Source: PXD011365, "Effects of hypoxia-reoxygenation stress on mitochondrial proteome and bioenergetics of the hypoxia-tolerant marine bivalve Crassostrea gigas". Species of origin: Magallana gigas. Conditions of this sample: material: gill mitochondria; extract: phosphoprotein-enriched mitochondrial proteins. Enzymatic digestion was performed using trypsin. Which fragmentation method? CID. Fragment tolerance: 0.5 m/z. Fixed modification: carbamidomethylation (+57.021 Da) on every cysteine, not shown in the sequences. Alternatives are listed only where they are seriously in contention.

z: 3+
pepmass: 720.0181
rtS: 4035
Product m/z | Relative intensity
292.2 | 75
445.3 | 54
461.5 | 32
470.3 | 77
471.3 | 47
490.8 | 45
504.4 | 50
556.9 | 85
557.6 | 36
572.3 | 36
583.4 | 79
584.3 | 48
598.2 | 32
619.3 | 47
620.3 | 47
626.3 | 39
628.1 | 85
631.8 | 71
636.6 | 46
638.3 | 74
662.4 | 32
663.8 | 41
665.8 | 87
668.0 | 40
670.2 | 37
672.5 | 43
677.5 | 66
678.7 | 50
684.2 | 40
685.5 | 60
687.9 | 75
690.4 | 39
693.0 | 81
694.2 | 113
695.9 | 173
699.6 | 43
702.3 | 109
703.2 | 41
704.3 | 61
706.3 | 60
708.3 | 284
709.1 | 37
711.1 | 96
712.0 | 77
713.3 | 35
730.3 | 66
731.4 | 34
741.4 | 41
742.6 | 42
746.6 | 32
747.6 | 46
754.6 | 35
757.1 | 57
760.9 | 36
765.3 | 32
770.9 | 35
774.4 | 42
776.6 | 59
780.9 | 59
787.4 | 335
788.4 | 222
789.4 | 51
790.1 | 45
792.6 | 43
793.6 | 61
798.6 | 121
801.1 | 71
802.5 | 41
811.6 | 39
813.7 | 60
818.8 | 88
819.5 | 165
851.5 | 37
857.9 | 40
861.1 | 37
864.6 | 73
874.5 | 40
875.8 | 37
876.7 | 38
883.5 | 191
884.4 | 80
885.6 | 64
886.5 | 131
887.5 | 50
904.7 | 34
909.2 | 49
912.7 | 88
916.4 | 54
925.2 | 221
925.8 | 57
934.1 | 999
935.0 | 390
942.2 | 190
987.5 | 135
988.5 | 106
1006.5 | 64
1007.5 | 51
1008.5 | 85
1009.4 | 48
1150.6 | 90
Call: YKTEGESNVYTVGFIGEHK (99%)
Elemental formula: C97H144N24O32 | Error: -2.5 ppm | Intensity explained: 34% | Backbone bonds with an ion: 12 of 18 | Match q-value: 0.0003
Marked peaks: 470.3 y(4), 583.4 y(5), 730.3 y(6), 787.4 y(7), 886.5 y(8), 987.5 y(9), 1150.6 y(10), 818.8 y(15)^2+, 883.5 y(16)^2+, 934.1 y(17)^2+, 708.3 b(6), 1008.5 b(9), 1006.5 b(18)^2+, 731.4 y(6) iso1, 887.5 y(8) iso1, 988.5 y(9) iso1, 1009.4 b(9) iso1